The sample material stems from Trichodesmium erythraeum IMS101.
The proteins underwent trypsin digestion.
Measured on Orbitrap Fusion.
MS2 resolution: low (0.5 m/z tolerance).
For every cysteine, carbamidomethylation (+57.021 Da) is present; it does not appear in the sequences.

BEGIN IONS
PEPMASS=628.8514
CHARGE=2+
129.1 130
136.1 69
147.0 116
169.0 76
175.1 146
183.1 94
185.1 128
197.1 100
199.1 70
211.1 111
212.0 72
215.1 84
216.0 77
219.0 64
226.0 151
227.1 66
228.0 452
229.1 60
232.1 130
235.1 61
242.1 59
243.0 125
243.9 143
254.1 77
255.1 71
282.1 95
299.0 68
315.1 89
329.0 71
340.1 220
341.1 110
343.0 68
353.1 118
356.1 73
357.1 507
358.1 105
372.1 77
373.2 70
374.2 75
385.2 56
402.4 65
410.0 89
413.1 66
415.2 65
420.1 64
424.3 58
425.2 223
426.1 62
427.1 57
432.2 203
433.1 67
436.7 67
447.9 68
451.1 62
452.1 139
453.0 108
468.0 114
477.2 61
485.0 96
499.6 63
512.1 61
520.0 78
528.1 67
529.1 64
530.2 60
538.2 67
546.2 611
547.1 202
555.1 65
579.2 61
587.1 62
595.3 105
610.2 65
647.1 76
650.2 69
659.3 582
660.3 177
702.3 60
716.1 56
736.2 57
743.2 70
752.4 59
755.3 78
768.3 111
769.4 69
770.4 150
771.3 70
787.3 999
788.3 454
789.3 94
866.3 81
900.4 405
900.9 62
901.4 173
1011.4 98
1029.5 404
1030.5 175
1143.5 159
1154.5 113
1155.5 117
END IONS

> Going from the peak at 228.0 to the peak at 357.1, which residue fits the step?
A residue mass of 129.0, that of glutamate (E), matches the observed gap of 129.1.

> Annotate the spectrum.
175.1 [y1] | 211.1 [b2-NH3] | 215.1 [y2-NH3] | 228.0 [b2] | 232.1 [y2] | 329.0 [a3] | 340.1 [b3-NH3] | 357.1 [b3] | 358.1 [b3 13C] | 415.2 [y4-NH3] | 432.2 [y4] | 433.1 [y4 13C] | 452.1 [b4-H2O] | 546.2 [y5] | 547.1 [y5 13C] | 659.3 [y6] | 660.3 [y6 13C] | 770.4 [y7-NH3] | 771.3 [y7-NH3 13C] | 787.3 [y7] | 788.3 [y7 13C] | 900.4 [y8] | 1029.5 [y9] | 1030.5 [y9 13C] | 1143.5 [y10]

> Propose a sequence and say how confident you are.
LNELQINSLGR
ID confidence: firm, 99%
Alternatives: none close

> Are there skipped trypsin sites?
No missed cleavages.